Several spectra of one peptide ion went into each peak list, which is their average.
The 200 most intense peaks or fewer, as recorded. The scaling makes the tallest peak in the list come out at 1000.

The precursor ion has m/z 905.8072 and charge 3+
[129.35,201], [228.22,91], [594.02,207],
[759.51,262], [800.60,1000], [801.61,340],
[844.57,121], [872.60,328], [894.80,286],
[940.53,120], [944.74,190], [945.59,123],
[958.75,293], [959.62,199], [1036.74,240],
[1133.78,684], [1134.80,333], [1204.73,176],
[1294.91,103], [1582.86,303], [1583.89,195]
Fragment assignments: y8 800.60; y10 +HV 1036.74; y11 +P 1133.78; b6 759.51; b7 +I 872.60; b11 1204.73; b14 +MSC(+57.02) 1582.86; b17 2+ +PHV 958.75; b11-H2O 2+ 594.02; a2 228.22; a7 844.57; y8 isotope 801.61; y11 isotope 1134.80; b14 isotope 1583.89
Peptide candidates:
#1 RVEFNIISGTSMSC(+57.02)PHVSGLAALLR, probable
Monoisotopic mass: 2714.3996 Da | Share of listed intensity explained: 79% | Bond coverage: 6 of 24 | Order not fixed by the main ion series: R1-I6, S8-S11, M12-C14, H16-V17, S18-R25

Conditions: The sample analysed here came from Zea mays. Note that fragmentation was by HCD. The fragment scans are low resolution (about ±0.5 m/z).